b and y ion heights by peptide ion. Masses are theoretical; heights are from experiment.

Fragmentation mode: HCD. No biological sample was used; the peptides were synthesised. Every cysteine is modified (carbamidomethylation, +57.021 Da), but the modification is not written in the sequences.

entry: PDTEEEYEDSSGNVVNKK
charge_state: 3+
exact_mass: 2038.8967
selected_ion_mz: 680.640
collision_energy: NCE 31
msms:
  147.113: 183  # y1
  213.087: 924  # b2
  275.208: 196  # y2
  294.197: 38  # y5 2+
  314.135: 331  # b3
  351.219: 72  # y6 2+
  379.730: 182  # y7 2+
  389.251: 544  # y3
  423.246: 272  # y8 2+
  443.177: 346  # b4
  466.762: 504  # y9 2+
  488.319: 630  # y4
  524.275: 319  # y10 2+
  572.220: 454  # b5
  587.388: 264  # y5
  588.796: 219  # y11 2+
  670.328: 291  # y12 2+
  701.262: 1000  # b6
  701.430: 202  # y6
  734.849: 240  # y13 2+
  758.452: 592  # y7
  799.371: 351  # y14 2+
  845.484: 512  # y8
  863.892: 241  # y15 2+
  864.326: 404  # b7
  914.416: 811  # y16 2+
  932.516: 467  # y9
  971.929: 679  # y17 2+
  993.368: 165  # b8
  1047.543: 487  # y10
  1108.395: 229  # b9
  1176.585: 224  # y11
  1195.427: 60  # b10
  1339.649: 121  # y12
  1453.524: 38  # b13
  1468.691: 41  # y13
  1552.592: 18  # b14

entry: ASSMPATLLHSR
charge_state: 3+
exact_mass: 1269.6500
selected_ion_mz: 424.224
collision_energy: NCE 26
msms:
  159.076: 108  # b2
  175.119: 70  # y1
  200.109: 11  # y3 2+
  246.108: 17  # b3
  262.151: 48  # y2
  363.716: 58  # y6 2+
  399.210: 100  # y3
  447.761: 1000  # y8 2+
  512.294: 146  # y4
  513.282: 109  # y9 2+
  556.798: 38  # y10 2+
  625.378: 103  # y5
  726.426: 204  # y6
  797.463: 122  # y7
  894.516: 233  # y8

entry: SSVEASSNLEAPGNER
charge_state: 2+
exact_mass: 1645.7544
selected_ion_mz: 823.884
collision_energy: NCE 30
msms:
  175.071: 49  # b2
  175.119: 65  # y1
  274.140: 71  # b3
  304.162: 32  # y2
  403.182: 117  # b4
  418.204: 12  # y3
  474.219: 81  # b5
  475.226: 58  # y4
  561.251: 28  # b6
  572.279: 1000  # y5
  643.316: 519  # y6
  648.284: 8  # b7
  687.318: 9  # y13 2+
  762.326: 17  # b8
  772.358: 418  # y7
  875.411: 61  # b9
  885.442: 197  # y8
  999.485: 198  # y9
  1004.453: 18  # b10
  1075.490: 14  # b11
  1086.517: 273  # y10
  1173.549: 439  # y11
  1244.587: 268  # y12
  1373.629: 128  # y13

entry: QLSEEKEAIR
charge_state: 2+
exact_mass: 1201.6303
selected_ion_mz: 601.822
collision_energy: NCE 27
msms:
  175.119: 269  # y1
  242.150: 200  # b2
  329.182: 40  # b3
  359.240: 156  # y3
  373.214: 55  # y6 2+
  481.251: 360  # y8 2+
  488.283: 215  # y4
  537.793: 187  # y9 2+
  616.378: 226  # y5
  745.420: 263  # y6
  874.463: 120  # y7
  961.495: 1000  # y8

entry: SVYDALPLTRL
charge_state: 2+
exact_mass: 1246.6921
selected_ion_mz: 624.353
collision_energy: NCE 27
msms:
  132.102: 2  # y1
  187.108: 157  # b2
  288.203: 20  # y2
  300.197: 14  # y5 2+
  350.171: 19  # b3
  356.739: 3  # y6 2+
  389.251: 19  # y3
  465.198: 44  # b4
  502.335: 12  # y4
  531.303: 39  # y9 2+
  536.235: 90  # b5
  558.806: 4  # b10 2+
  599.388: 1000  # y5
  649.319: 43  # b6
  712.472: 193  # y6
  746.372: 3  # b7
  783.509: 157  # y7
  898.536: 206  # y8
  1061.599: 276  # y9

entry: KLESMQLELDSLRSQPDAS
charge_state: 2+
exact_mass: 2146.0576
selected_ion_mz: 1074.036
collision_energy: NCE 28
msms:
  242.186: 87  # b2
  371.229: 262  # b3
  389.167: 538  # y4
  589.301: 232  # b5
  717.360: 275  # b6
  760.358: 226  # y7
  830.444: 279  # b7
  873.442: 108  # y8
  879.956: 619  # b15 2+
  928.483: 74  # b16 2+
  959.487: 331  # b8
  960.474: 550  # y9
  985.996: 1000  # b17 2+
  1009.989: 85  # y18 2+
  1021.515: 452  # b18 2+
  1072.571: 190  # b9
  1075.501: 412  # y10
  1187.598: 241  # b10
  1188.585: 430  # y11
  1317.628: 236  # y12
  1387.714: 94  # b12
  1430.712: 211  # y13

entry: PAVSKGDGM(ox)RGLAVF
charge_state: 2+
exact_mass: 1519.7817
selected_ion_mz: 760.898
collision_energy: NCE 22
msms:
  166.086: 8  # y1
  169.097: 68  # b2
  265.155: 14  # y2
  268.166: 89  # b3
  355.198: 50  # b4
  356.685: 11  # b8 2+
  483.293: 123  # b5
  540.314: 18  # b6
  583.803: 8  # y11 2+
  593.306: 123  # b12 2+
  627.319: 80  # y12 2+
  628.824: 301  # b13 2+
  655.341: 96  # b7
  662.398: 13  # y6
  676.853: 112  # y13 2+
  678.359: 1000  # b14 2+
  712.362: 34  # b8
  712.372: 34  # y14 2+
  866.455: 84  # y8
  981.482: 13  # y9
  1015.499: 13  # b10
  1038.504: 145  # y10
  1166.599: 29  # y11
  1185.604: 13  # b12
  1253.631: 53  # y12

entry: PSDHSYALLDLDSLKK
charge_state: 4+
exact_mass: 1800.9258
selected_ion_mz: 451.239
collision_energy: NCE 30
msms:
  147.113: 179  # y1
  185.092: 13  # b2
  194.650: 15  # y3 2+
  219.093: 176  # b4 2+
  238.166: 288  # y4 2+
  262.609: 138  # b5 2+
  275.208: 296  # y2
  295.679: 149  # y5 2+
  300.119: 32  # b3
  344.140: 232  # b6 2+
  352.221: 314  # y6 2+
  379.659: 657  # b7 2+
  388.292: 158  # y3
  409.735: 113  # y7 2+
  436.201: 561  # b8 2+
  437.178: 179  # b4
  455.926: 15  # y12 3+
  466.277: 157  # y8 2+
  475.324: 644  # y4
  492.743: 110  # b9 2+
  501.612: 17  # y13 3+
  522.819: 99  # y9 2+
  524.210: 207  # b5
  550.256: 651  # b10 2+
  558.337: 122  # y10 2+
  568.965: 40  # y15 3+
  590.351: 1000  # y5
  639.869: 29  # y11 2+
  664.312: 20  # b12 2+
  687.273: 113  # b6
  703.435: 269  # y6
  758.310: 682  # b7
  818.462: 433  # y7
  871.394: 493  # b8
  931.546: 189  # y8
  984.479: 46  # b9
  1044.630: 35  # y9
  1099.505: 72  # b10

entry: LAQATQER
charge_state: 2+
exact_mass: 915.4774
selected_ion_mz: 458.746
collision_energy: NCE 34
msms:
  175.119: 649  # y1
  185.128: 287  # b2
  267.138: 38  # y4 2+
  304.162: 155  # y2
  432.220: 203  # y3
  533.268: 469  # y4
  604.305: 1000  # y5
  732.363: 619  # y6
  803.401: 470  # y7

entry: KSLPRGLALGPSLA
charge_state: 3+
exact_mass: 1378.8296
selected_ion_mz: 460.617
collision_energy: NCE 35
msms:
  203.139: 429  # y2
  216.134: 45  # b2
  290.171: 10  # y3
  291.690: 2  # b5 2+
  320.200: 3  # b6 2+
  329.218: 46  # b3
  376.742: 22  # b7 2+
  412.261: 174  # b8 2+
  444.245: 8  # y5
  468.803: 293  # b9 2+
  497.314: 1000  # b10 2+
  545.840: 196  # b11 2+
  582.372: 10  # b5
  589.356: 462  # b12 2+
  639.394: 4  # b6
  645.898: 23  # b13 2+
  752.478: 22  # b7
  823.515: 93  # b8
  936.599: 151  # b9
  993.620: 158  # b10

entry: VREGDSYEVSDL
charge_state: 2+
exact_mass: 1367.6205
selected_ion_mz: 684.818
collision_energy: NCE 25
msms:
  132.102: 165  # y1
  247.129: 314  # y2
  256.177: 42  # b2
  334.161: 459  # y3
  433.229: 161  # y4
  468.707: 262  # b8 2+
  518.241: 167  # b9 2+
  557.268: 63  # b5
  561.757: 147  # b10 2+
  562.272: 93  # y5
  619.270: 189  # b11 2+
  644.300: 39  # b6
  807.363: 192  # b7
  936.406: 934  # b8
  1035.474: 1000  # b9
  1122.506: 408  # b10
  1237.533: 195  # b11

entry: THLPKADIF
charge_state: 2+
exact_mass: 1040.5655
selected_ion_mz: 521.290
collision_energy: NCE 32
msms:
  166.086: 302  # y1
  239.114: 1000  # b2
  279.170: 65  # y2
  352.198: 606  # b3
  382.208: 274  # b7 2+
  438.751: 89  # b8 2+
  470.766: 125  # y8 2+
  593.329: 45  # y5
  648.383: 42  # b6
  690.382: 497  # y6
  763.410: 189  # b7
  803.466: 337  # y7
  876.494: 74  # b8

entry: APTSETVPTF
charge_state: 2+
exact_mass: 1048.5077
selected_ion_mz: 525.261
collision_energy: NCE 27
msms:
  166.086: 186  # y1
  169.097: 862  # b2
  270.145: 314  # b3
  357.177: 185  # b4
  364.187: 169  # y3
  486.219: 230  # b5
  587.267: 436  # b6
  686.336: 1000  # b7

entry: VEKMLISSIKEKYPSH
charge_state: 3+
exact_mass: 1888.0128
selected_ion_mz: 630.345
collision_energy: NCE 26
msms:
  156.077: 1000  # y1
  229.118: 223  # b2
  243.109: 35  # y2
  340.162: 160  # y3
  357.213: 53  # b3
  444.732: 48  # y7 2+
  488.254: 126  # b4
  503.225: 102  # y4
  588.306: 158  # y10 2+
  601.338: 65  # b5
  631.320: 112  # y5
  644.848: 185  # y11 2+
  701.390: 306  # y12 2+
  714.422: 36  # b6
  760.362: 94  # y6
  766.911: 616  # y13 2+
  775.437: 90  # b13 2+
  830.958: 584  # y14 2+
  867.479: 175  # b15 2+
  888.457: 153  # y7
  895.479: 174  # y15 2+
  1175.605: 32  # y10